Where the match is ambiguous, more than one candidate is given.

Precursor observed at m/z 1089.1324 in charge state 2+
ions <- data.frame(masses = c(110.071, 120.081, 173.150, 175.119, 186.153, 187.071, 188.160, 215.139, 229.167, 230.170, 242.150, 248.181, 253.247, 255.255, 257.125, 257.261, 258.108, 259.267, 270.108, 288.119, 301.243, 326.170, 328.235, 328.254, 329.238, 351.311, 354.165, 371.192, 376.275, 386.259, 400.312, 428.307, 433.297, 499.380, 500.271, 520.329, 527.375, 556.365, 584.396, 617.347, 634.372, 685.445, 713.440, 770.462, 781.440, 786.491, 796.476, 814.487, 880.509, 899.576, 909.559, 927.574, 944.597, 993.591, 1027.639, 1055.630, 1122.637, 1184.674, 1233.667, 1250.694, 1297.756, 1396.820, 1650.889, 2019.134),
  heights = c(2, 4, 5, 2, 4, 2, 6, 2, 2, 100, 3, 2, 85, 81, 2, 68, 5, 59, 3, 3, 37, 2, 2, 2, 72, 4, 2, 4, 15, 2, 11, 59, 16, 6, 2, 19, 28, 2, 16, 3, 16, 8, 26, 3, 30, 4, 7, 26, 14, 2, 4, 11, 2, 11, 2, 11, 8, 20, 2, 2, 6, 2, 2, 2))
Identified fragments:
* 376.275 = y1
* 433.297 = y2
* 520.329 = y3
* 634.372 = y4
* 781.440 = y5
* 880.509 = y6
* 993.591 = y7
* 1122.637 = y8
* 1250.694 = y9
* 1650.889 = y13
* 329.238 = b1
* 428.307 = b2
* 527.375 = b3
* 584.396 = b4
* 713.440 = b5
* 814.487 = b6
* 927.574 = b7
* 1055.630 = b8
* 1184.674 = b9
* 1297.756 = b10
* 1396.820 = b11
* 617.347 = y4-NH3
* 1233.667 = y9-NH3
* 796.476 = b6-H2O
* 909.559 = b7-H2O
* 301.243 = a1
* 400.312 = a2
* 499.380 = a3
* 685.445 = a5
* 786.491 = a6
* 899.576 = a7
* 1027.639 = a8
* 187.071 = GE internal
* 215.139 = TL internal
* 242.150 = LQ internal
* 258.108 = QE internal
* 270.108 = GET-H2O internal
* 288.119 = GET internal
* 371.192 = LQE internal
* 120.081 = imm F
* 230.170 = intact tag
Likeliest peptide: [+229.1629]-VVVGETLQEIVFNSGK[+229.1629] [0.99]
Formula: C93[13C]8H167N21[15N]2O29
Precursor mass error: -0.3 ppm
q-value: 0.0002
Measured neutral mass: 2176.250 Da
Order not shown by the fragments: none

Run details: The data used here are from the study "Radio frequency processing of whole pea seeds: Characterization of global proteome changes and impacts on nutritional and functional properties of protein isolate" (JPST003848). This sample is of Lathyrus oleraceus subsp. oleraceus origin. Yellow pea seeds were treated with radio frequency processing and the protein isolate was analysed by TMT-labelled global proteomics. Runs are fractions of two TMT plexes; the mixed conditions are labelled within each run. Conditions of this sample: material: seed protein isolate. Proteolysis: trypsin. Run on Q Exactive.